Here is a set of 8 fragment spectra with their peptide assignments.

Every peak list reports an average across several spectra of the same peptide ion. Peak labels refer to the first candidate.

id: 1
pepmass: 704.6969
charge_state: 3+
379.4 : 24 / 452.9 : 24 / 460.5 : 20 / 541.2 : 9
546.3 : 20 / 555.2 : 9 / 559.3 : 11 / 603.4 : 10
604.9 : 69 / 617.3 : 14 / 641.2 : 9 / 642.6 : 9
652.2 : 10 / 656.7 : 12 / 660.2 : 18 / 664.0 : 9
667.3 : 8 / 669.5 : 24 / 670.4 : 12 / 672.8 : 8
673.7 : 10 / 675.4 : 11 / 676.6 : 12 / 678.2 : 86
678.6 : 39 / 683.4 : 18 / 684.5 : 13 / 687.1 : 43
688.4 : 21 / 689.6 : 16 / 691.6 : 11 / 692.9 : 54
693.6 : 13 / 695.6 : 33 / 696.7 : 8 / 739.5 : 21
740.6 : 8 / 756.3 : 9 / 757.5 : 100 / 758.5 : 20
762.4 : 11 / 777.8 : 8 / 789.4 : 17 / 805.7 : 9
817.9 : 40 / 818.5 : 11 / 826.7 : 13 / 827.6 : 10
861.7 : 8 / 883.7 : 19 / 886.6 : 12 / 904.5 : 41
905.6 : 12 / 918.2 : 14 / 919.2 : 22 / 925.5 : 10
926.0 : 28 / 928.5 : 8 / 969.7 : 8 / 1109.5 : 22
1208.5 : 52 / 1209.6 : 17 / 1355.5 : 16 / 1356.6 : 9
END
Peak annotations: [(379.4, "y7 2+"), (452.9, "y8 2+"), (546.3, "b11-H2O 2+"), (555.2, "b11 2+"), (559.3, "y5"), (604.9, "b12 2+"), (660.2, "y6"), (669.5, "b13-H2O 2+"), (678.2, "b13 2+"), (739.5, "y7-H2O"), (740.6, "y7-H2O iso1"), (757.5, "y7"), (758.5, "y7 iso1"), (762.4, "b8"), (817.9, "b16-H2O 2+"), (883.7, "b17 2+"), (886.6, "y8-H2O"), (904.5, "y8"), (905.6, "y8 iso1"), (919.2, "b18 2+"), (969.7, "b19 2+"), (1109.5, "b11"), (1208.5, "b12"), (1209.6, "b12 iso1"), (1355.5, "b13"), (1356.6, "b13 iso1")]
Peptide call: LGYAGNDAPSYVFPTVIATR 0.90
Elemental formula: C97H146N24O29; Bond coverage: 9 of 19; Protein match: Actin-related protein 3 (act2, P32390); Protein positions: 19-38; Residues whose order the peaks leave open: L1-A8, P9-Y11, V16-I17

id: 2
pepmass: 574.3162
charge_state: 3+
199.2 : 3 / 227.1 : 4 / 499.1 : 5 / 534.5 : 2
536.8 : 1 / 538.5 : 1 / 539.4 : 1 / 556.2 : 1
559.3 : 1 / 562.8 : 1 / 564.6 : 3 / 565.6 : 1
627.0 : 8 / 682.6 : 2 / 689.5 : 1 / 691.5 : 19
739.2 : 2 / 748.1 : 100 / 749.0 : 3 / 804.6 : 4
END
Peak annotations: [(199.2, "a2"), (227.1, "b2"), (534.5, "y9 2+"), (627.0, "y11 2+"), (691.5, "y12 2+"), (748.1, "y13 2+"), (804.6, "y14 2+")]
Peptide call: LLIENATIELNHGQR 0.90
Elemental formula: C74H125N23O24; Bond coverage: 5 of 14; Protein match: Uncharacterized ABC transporter ATP-binding protein C16H5.08c (SPBC16H5.08c, O42943); Protein positions: 89-103; Residues whose order the peaks leave open: N5-A6, T7-R15

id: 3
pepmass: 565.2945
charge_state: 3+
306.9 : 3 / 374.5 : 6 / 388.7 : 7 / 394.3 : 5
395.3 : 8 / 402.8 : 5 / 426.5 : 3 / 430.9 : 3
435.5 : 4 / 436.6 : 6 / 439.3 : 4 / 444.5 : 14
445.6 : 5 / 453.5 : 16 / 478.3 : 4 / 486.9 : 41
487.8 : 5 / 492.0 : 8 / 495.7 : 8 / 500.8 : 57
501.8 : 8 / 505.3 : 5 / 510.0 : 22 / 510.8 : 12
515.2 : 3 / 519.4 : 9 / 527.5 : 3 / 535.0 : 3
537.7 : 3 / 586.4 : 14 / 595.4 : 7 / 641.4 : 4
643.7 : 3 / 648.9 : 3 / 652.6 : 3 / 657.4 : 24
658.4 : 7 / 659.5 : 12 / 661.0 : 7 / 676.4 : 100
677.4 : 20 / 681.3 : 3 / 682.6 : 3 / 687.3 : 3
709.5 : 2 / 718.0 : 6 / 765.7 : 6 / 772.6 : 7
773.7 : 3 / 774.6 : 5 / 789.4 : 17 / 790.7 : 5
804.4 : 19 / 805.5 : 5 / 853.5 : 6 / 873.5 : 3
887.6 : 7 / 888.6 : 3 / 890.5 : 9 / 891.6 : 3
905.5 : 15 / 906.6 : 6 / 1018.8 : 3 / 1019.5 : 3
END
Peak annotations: [(395.3, "y7 2+"), (402.8, "b7 2+"), (444.5, "b8-H2O 2+"), (453.5, "b8 2+"), (500.8, "b9-H2O 2+"), (505.3, "y4"), (510.0, "b9 2+"), (519.4, "y9 2+"), (586.4, "b5 or b11-H2O 2+"), (657.4, "b6"), (676.4, "y6"), (677.4, "y6 iso1"), (718.0, "b13 2+"), (789.4, "y7"), (804.4, "b7"), (805.5, "b7 iso1"), (890.5, "y8"), (891.6, "y8 iso1"), (905.5, "b8"), (906.6, "b8 iso1")]
Peptide call: NSREVAFTINGMNLK 0.99
Elemental formula: C72H120N22O23S; Bond coverage: 6 of 14; Protein match: Large ribosomal subunit protein uL22B (rpl1702, O59794); Protein positions: 28-42; Residues whose order the peaks leave open: N1-A6, N10-G11, M12-N13, L14-K15

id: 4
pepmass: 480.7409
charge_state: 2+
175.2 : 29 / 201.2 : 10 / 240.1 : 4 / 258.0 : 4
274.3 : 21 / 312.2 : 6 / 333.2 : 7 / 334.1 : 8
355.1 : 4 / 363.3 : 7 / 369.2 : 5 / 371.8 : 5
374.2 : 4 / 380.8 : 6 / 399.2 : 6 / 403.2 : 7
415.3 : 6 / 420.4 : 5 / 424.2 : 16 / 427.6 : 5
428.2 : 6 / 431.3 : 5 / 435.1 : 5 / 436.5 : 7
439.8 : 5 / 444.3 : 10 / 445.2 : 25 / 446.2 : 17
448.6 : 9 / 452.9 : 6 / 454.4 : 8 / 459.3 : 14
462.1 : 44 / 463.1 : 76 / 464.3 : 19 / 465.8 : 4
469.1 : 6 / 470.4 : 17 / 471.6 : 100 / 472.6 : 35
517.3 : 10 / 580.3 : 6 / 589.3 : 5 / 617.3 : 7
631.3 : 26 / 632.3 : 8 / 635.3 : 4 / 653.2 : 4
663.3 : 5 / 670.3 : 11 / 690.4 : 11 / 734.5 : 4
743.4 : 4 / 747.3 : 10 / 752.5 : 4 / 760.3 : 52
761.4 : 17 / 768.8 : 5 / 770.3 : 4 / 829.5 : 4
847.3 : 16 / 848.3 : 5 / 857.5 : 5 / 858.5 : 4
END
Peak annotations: [(175.2, "y1"), (201.2, "b2"), (274.3, "y2"), (312.2, "b3-H2O"), (403.2, "y3"), (424.2, "y7 2+"), (444.3, "b4"), (471.6, "prec-H2O 2+"), (517.3, "y4"), (631.3, "y5"), (632.3, "y5 iso1"), (670.3, "b6-NH3"), (743.4, "y6-NH3"), (760.3, "y6"), (761.4, "y6 iso1"), (829.5, "y7-H2O"), (847.3, "y7"), (848.3, "y7 iso1")]
Peptide call: LSENNEVR 0.99
Elemental formula: C38H65N13O16; Bond coverage: 7 of 7; Protein match: E3 ubiquitin-protein ligase ptr1 (ptr1, O13834); Protein positions: 1650-1657; Residues whose order the peaks leave open: none

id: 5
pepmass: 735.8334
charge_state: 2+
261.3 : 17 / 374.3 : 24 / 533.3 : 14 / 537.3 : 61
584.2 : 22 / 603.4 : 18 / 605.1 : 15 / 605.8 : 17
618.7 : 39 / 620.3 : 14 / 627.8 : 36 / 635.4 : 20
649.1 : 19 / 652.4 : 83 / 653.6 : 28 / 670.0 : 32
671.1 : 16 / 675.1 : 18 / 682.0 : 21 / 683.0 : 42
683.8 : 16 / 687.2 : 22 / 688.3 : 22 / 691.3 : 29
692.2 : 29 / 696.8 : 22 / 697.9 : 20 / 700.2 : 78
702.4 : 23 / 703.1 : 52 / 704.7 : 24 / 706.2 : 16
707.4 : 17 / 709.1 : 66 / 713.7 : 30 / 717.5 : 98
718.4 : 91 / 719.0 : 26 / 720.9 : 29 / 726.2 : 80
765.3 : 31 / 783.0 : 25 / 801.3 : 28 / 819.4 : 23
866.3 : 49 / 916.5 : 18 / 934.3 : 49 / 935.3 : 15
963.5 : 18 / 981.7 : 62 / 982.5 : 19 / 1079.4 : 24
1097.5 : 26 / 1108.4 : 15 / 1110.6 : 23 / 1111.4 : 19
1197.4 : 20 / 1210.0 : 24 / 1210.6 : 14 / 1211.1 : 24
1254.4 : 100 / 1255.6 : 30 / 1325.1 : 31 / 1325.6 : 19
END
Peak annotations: [(261.3, "y2"), (374.3, "y3"), (537.3, "y4"), (605.1, "b6"), (627.8, "y11 2+"), (652.4, "y5"), (653.6, "y5 iso1"), (688.3, "b7-H2O"), (692.2, "y12 2+"), (706.2, "b7"), (765.3, "y6"), (801.3, "b8-H2O"), (819.4, "b8"), (866.3, "y7"), (934.3, "b9"), (935.3, "b9 iso1"), (963.5, "y8-H2O"), (981.7, "y8"), (1079.4, "b10-H2O"), (1097.5, "b10"), (1110.6, "y9"), (1111.4, "y9 iso1"), (1197.4, "y10"), (1210.6, "b11"), (1254.4, "y11"), (1255.6, "y11 iso1")]
Peptide call: SEGSEDTLDYLNK 0.99
Elemental formula: C61H95N15O27; Bond coverage: 11 of 12; Protein match: Uncharacterized protein C216.01c (SPBC216.01c, Q9Y7J8); Protein positions: 652-664; Residues whose order the peaks leave open: N12-K13

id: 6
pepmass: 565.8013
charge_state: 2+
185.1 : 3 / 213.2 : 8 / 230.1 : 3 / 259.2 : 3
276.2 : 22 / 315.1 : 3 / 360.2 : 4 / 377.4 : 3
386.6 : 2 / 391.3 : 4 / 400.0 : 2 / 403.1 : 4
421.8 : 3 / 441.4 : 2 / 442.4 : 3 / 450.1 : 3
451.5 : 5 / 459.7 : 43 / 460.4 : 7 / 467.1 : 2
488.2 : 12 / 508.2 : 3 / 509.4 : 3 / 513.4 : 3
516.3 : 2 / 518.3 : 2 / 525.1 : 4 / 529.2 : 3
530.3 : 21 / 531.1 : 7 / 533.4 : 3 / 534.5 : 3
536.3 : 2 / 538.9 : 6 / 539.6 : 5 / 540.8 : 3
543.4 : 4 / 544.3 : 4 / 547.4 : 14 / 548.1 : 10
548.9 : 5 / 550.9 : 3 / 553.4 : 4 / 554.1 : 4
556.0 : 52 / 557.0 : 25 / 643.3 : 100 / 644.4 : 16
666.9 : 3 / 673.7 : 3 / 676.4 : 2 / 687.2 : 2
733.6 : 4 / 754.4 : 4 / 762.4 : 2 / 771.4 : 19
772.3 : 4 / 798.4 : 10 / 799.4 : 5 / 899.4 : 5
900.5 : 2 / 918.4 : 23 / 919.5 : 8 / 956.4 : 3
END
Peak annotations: [(185.1, "a2"), (213.2, "b2"), (360.2, "b3"), (459.7, "y7 2+"), (488.2, "b4"), (529.2, "y4-NH3"), (643.3, "y5"), (644.4, "y5 iso1"), (754.4, "y6-NH3"), (771.4, "y6"), (772.3, "y6 iso1"), (918.4, "y7"), (919.5, "y7 iso1"), (956.4, "b8")]
Peptide call: LVFQPNQER 0.99
Elemental formula: C50H79N15O15; Bond coverage: 4 of 8; Protein match: Myosin-52 (myo52, O94477); Protein positions: 264-272; Residues whose order the peaks leave open: L1-V2, P5-E8

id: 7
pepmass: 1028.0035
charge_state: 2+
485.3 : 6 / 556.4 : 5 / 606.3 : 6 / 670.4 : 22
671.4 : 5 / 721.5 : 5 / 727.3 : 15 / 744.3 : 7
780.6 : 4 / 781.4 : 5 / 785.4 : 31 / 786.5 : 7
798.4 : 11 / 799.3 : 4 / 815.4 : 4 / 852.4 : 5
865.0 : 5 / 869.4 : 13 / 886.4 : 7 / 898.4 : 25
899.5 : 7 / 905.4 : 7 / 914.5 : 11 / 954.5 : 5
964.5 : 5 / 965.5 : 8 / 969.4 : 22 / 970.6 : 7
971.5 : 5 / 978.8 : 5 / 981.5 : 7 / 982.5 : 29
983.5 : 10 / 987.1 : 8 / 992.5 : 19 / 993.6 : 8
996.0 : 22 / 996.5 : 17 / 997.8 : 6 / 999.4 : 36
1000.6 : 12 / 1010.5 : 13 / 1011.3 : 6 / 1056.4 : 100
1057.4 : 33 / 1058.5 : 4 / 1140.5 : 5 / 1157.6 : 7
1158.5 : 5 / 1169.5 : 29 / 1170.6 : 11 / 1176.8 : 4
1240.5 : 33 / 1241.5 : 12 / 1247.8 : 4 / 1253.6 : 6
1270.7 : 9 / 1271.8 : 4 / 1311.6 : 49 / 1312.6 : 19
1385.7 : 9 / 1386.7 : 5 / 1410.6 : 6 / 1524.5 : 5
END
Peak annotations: [(485.3, "y3"), (670.4, "y5"), (671.4, "y5 iso1"), (727.3, "b7-NH3"), (744.3, "b7"), (785.4, "y6"), (786.5, "y6 iso1"), (798.4, "b8-NH3"), (799.3, "b8-NH3 iso1"), (815.4, "b8"), (865.0, "y16 2+"), (869.4, "b9-NH3"), (886.4, "b9"), (898.4, "y7"), (899.5, "y7 iso1"), (914.5, "y17 2+"), (969.4, "y8"), (970.6, "y8 iso1"), (981.5, "b10-H2O"), (982.5, "b10-NH3"), (983.5, "b10-NH3 iso1"), (999.4, "b10"), (1000.6, "b10 iso1"), (1056.4, "y9"), (1057.4, "y9 iso1"), (1140.5, "b12-NH3"), (1157.6, "b12"), (1158.5, "b12 iso1"), (1169.5, "y10"), (1170.6, "y10 iso1"), (1240.5, "y11"), (1241.5, "y11 iso1"), (1253.6, "b13-NH3"), (1270.7, "b13"), (1271.8, "b13 iso1"), (1311.6, "y12"), (1312.6, "y12 iso1"), (1385.7, "b14"), (1386.7, "b14 iso1"), (1410.6, "y13")]
Peptide call: INVGM[Oxidation]NVAAISALDNAM[Oxidation]YR 0.99
Elemental formula: C86H143N25O29S2; Bond coverage: 12 of 18; Protein match: Staphylococcal nuclease domain-containing protein 1 (snd1, Q9Y7U7); Protein positions: 696-714; Residues whose order the peaks leave open: I1-N2, G4-N6, N15-A16, M17-R19

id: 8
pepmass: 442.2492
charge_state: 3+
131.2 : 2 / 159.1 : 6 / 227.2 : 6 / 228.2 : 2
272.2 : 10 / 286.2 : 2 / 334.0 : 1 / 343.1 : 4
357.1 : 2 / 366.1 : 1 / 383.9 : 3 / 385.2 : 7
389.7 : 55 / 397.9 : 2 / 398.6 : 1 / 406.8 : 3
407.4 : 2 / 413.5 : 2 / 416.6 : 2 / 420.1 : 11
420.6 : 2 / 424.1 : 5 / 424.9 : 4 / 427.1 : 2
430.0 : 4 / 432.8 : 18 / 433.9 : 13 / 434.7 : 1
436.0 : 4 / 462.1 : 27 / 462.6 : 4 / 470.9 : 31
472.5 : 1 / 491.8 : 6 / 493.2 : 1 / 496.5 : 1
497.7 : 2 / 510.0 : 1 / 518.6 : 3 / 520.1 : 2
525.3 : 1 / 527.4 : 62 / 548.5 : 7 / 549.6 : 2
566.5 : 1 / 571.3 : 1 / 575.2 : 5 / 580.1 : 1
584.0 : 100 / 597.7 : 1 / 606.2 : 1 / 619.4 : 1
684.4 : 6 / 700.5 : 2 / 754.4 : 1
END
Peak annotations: [(159.1, "b2"), (272.2, "b3"), (286.2, "y5 2+"), (385.2, "b4"), (389.7, "y10 3+"), (406.8, "y7 2+"), (462.1, "y8-H2O 2+ or y8-NH3 2+"), (470.9, "y8 2+"), (527.4, "y9 2+"), (584.0, "y10 2+"), (684.4, "y6")]
Peptide call: SALLQQIHTGTR 0.99
Elemental formula: C56H97N19O18; Bond coverage: 6 of 11; Protein match: Actin cytoskeleton-regulatory complex protein pan1 (pan1, Q10172); Protein positions: 1750-1761; Residues whose order the peaks leave open: S1-A2, H8-R12

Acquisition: The sample was prepared from Schizosaccharomyces pombe. Fragmentation by CID. Fragments were measured at unit resolution, so match them within 0.5 m/z.